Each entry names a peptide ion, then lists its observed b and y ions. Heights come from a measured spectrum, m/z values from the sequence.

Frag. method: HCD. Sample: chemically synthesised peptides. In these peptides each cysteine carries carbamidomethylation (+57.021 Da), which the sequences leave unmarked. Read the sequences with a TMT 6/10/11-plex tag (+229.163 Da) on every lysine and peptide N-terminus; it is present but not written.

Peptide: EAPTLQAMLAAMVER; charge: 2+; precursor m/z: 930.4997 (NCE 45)
175.119 , 43.0 y1
304.162 , 5.0 y2
359.213 , 100.0 b1
403.230 , 3.0 y3
430.250 , 37.0 b2
496.257 , 2.0 y9^2+
527.303 , 5.0 b3
534.270 , 5.0 y4
605.308 , 5.0 y5
628.350 , 25.0 b4
676.345 , 7.0 y6
741.434 , 14.0 b5
789.429 , 4.0 y7
869.493 , 9.0 b6
920.469 , 3.0 y8
940.530 , 11.0 b7
991.506 , 6.0 y9
1071.571 , 4.0 b8
1119.565 , 3.0 y10
1232.649 , 3.0 y11
1255.692 , 1.0 b10
1333.697 , 2.0 y12
1430.749 , 4.0 y13
1501.786 , 2.0 y14

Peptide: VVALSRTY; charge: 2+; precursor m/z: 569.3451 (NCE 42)
182.081 , 14.0 y1
283.129 , 17.0 y2
329.239 , 46.0 b1
428.307 , 45.0 b2
439.230 , 5.0 y3
478.808 , 5.0 b7^2+
499.344 , 100.0 b3
526.262 , 7.0 y4
612.428 , 48.0 b4
639.346 , 8.0 y5
699.460 , 21.0 b5
710.383 , 19.0 y6
809.452 , 37.0 y7

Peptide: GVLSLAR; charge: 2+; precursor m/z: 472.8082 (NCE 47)
175.119 , 100.0 y1
246.156 , 12.0 y2
287.192 , 34.0 b1
386.260 , 70.0 b2
446.272 , 9.0 y4
499.344 , 59.0 b3
559.356 , 9.0 y5
586.376 , 66.0 b4
658.425 , 2.0 y6
699.460 , 5.0 b5

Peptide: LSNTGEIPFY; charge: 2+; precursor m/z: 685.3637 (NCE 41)
182.081 , 4.0 y1
329.150 , 18.0 y2
343.254 , 14.0 b1
426.202 , 7.0 y3
430.286 , 8.0 b2
544.329 , 12.0 b3
645.377 , 10.0 b4
702.398 , 28.0 b5
831.441 , 100.0 b6
944.525 , 9.0 b7

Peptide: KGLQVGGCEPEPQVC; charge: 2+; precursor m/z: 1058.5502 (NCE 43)
179.048 , 100.0 y1
278.117 , 58.0 y2
406.175 , 11.0 y3
503.228 , 35.0 y4
549.855 , 26.0 b7^2+
587.428 , 60.0 b1
629.871 , 33.0 b8^2+
644.450 , 37.0 b2
694.392 , 30.0 b9^2+
742.918 , 10.0 b10^2+
757.534 , 37.0 b3
807.440 , 6.0 b11^2+
885.592 , 69.0 b4
984.661 , 20.0 b5
1041.682 , 10.0 b6
1098.703 , 13.0 b7
1258.734 , 7.0 b8
1387.777 , 7.0 b9
1484.830 , 1.0 b10
1613.872 , 1.0 b11

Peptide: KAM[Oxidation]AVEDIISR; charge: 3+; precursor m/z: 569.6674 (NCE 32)
175.119 , 37.5 y1
488.319 , 75.0 y4
603.346 , 12.5 y5
610.341 , 100.0 b7^2+
666.883 , 50.0 b8^2+
723.426 , 12.5 b9^2+
732.389 , 12.5 y6
831.457 , 12.5 y7
902.494 , 12.5 y8

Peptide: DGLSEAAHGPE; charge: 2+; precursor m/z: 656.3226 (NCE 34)
148.060 , 2.0 y1
245.113 , 44.0 y2
302.135 , 34.0 y3
345.197 , 11.0 b1
402.219 , 6.0 b2
439.194 , 30.0 y4
505.759 , 36.0 b8^2+
510.231 , 4.0 y5
515.303 , 11.0 b3
534.270 , 45.0 b9^2+
581.268 , 2.0 y6
582.796 , 3.0 b10^2+
602.335 , 8.0 b4
731.377 , 33.0 b5
802.414 , 59.0 b6
873.452 , 100.0 b7
967.448 , 1.0 y10
1010.510 , 10.0 b8
1067.532 , 5.0 b9

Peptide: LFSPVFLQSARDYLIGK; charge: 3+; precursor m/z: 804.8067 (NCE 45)
343.254 , 100.0 b1
376.276 , 24.0 y1
433.297 , 71.0 y2
490.323 , 57.0 b2
546.381 , 39.0 y3
577.355 , 70.0 b3
582.851 , 2.0 y8^2+
626.367 , 2.0 y9^2+
659.465 , 17.0 y4
674.407 , 4.0 b4
690.396 , 2.0 y10^2+
738.432 , 2.0 b11^2+
746.938 , 3.0 y11^2+
773.476 , 64.0 b5
795.946 , 8.0 b12^2+
820.472 , 4.0 y12^2+
822.529 , 18.0 y5
870.006 , 1.0 y13^2+
877.477 , 3.0 b13^2+
918.533 , 11.0 y14^2+
920.544 , 46.0 b6
937.556 , 10.0 y6
962.049 , 5.0 y15^2+
990.561 , 2.0 b15^2+
1033.628 , 12.0 b7
1035.583 , 5.0 y16^2+
1093.657 , 2.0 y7
1161.687 , 5.0 b8
1164.694 , 2.0 y8
1251.726 , 5.0 y9
1319.756 , 2.0 b10
1379.784 , 2.0 y10
1475.857 , 1.0 b11
1492.869 , 4.0 y11
1639.937 , 4.0 y12
1739.005 , 2.0 y13
1836.058 , 4.0 y14
1923.090 , 2.0 y15

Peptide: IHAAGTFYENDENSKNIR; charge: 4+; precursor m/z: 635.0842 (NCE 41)
175.119 , 18.0 y1
240.660 , 100.0 b2^2+
276.179 , 52.0 b3^2+
288.203 , 4.0 y2
311.697 , 21.0 b4^2+
340.208 , 28.0 b5^2+
343.254 , 47.0 b1
380.256 , 2.0 y4^2+
390.732 , 6.0 b6^2+
402.246 , 3.0 y3
423.772 , 3.0 y5^2+
464.266 , 2.0 b7^2+
480.313 , 56.0 b2
480.793 , 8.0 y6^2+
545.314 , 17.0 y7^2+
551.350 , 14.0 b3
602.828 , 4.0 y8^2+
622.387 , 7.0 b4
659.849 , 9.0 y9^2+
679.409 , 7.0 b5
724.371 , 11.0 y10^2+
780.457 , 3.0 b6
805.902 , 9.0 y11^2+
879.436 , 3.0 y12^2+
960.579 , 1.0 y6

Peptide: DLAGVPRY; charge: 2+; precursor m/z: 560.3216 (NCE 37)
345.197 , 34.0 b1
435.235 , 17.0 y3
458.281 , 18.0 b2
469.785 , 11.0 b7^2+
529.318 , 20.0 b3
586.340 , 100.0 b4
591.325 , 10.0 y5
662.362 , 17.0 y6
685.408 , 69.0 b5
775.446 , 56.0 y7

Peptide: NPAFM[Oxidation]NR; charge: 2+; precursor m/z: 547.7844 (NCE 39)
175.119 , 33.8 y1
289.162 , 9.5 y2
344.213 , 100.0 b1
376.181 , 1.4 y6^2+
441.266 , 6.8 b2
512.303 , 48.7 b3
583.266 , 1.4 y4
654.303 , 1.4 y5
659.371 , 41.9 b4
751.356 , 18.9 y6
806.407 , 4.1 b5
920.450 , 2.7 b6

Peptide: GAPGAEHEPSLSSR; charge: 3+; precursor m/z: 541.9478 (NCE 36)
175.119 , 8.0 y1
323.680 , 1.0 y6^2+
349.183 , 3.0 y3
358.229 , 13.0 b2
425.224 , 41.0 b7^2+
456.730 , 5.0 y8^2+
462.267 , 2.0 y4
489.746 , 20.0 b8^2+
512.303 , 13.0 b4
549.299 , 6.0 y5
583.340 , 20.0 b5
633.807 , 5.0 y12^2+
646.352 , 100.0 y6
712.383 , 69.0 b6
775.394 , 16.0 y7
912.453 , 6.0 y8

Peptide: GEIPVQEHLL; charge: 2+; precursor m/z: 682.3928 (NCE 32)
245.186 , 3.0 y2
382.245 , 16.0 y3
416.234 , 8.0 b2
511.287 , 4.0 y4
529.318 , 33.0 b3
560.303 , 100.0 b8^2+
616.845 , 36.0 b9^2+
639.346 , 2.0 y5
725.440 , 21.0 b5
835.467 , 3.0 y7
853.498 , 18.0 b6
982.541 , 51.0 b7
1119.600 , 1.0 b8

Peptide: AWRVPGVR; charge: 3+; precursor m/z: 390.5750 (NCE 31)
175.119 , 40.0 y1
214.634 , 23.0 y4^2+
274.187 , 2.0 y2
301.207 , 15.0 b1
322.198 , 56.0 b3^2+
331.209 , 14.0 y3
342.219 , 3.0 y6^2+
371.732 , 6.0 b4^2+
420.258 , 2.0 b5^2+
428.262 , 100.0 y4
435.259 , 12.0 y7^2+
448.769 , 42.0 b6^2+
487.287 , 21.0 b2
498.303 , 21.0 b7^2+
527.330 , 25.0 y5
896.530 , 3.0 b6